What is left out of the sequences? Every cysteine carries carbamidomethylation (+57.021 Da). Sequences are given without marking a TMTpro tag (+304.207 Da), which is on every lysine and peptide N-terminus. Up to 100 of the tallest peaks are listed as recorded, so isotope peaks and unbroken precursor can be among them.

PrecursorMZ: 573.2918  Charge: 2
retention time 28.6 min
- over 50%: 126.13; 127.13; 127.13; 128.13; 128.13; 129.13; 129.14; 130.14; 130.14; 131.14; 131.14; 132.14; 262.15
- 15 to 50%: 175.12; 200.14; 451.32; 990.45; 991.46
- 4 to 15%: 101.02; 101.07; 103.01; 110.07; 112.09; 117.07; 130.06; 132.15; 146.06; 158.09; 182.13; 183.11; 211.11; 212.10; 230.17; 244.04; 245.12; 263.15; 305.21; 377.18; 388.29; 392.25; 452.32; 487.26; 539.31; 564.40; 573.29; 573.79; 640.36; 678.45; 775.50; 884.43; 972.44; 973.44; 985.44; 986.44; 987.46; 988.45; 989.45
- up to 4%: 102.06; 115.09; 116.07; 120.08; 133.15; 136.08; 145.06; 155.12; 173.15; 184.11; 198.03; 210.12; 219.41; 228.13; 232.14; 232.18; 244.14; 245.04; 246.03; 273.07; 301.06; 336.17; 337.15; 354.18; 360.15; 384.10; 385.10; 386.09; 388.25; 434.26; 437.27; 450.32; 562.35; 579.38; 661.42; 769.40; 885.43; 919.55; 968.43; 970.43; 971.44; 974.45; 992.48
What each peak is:
102.06 → immonium E
112.09 → immonium R-17
120.08 → immonium F
126.13 → tag reporter
127.13 → tag reporter
127.13 → tag reporter
128.13 → tag reporter
128.13 → tag reporter
129.13 → tag reporter
129.14 → tag reporter
130.14 → tag reporter
130.14 → tag reporter
131.14 → tag reporter
131.14 → tag reporter
132.14 → tag reporter
132.15 → tag reporter
133.15 → tag reporter
158.09 → y1-17
175.12 → y1
244.14 → y2-18
245.12 → y2-17
262.15 → y2
263.15 → y2+i
305.21 → intact tag
360.15 → y3-17
377.18 → y3
392.25 → b1
539.31 → b2
573.29 → prec^2
573.79 → prec^2+i
640.36 → b3
769.40 → b4
884.43 → b5
885.43 → b5+i
Matches:
1. SFTEDSR (confidence 0.98)
PTMs: only the fixed ones
Calculated monoisotopic mass: 1144.5685 Da
Precursor error: +0.5 ppm
Explained intensity: 73%
Backbone bonds with an ion: 6 of 6
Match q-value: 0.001
Neutral mass: 1144.569 Da
Order not shown by the fragments: none

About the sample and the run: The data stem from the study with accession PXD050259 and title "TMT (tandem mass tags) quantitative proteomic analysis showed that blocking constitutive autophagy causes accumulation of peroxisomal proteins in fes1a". The sample was obtained from Arabidopsis thaliana. Sample details: material: seedlings; medium: MS solid medium. The peptides result from digestion with trypsin. Fragmentation by HCD; spectra measured on Q Exactive HF.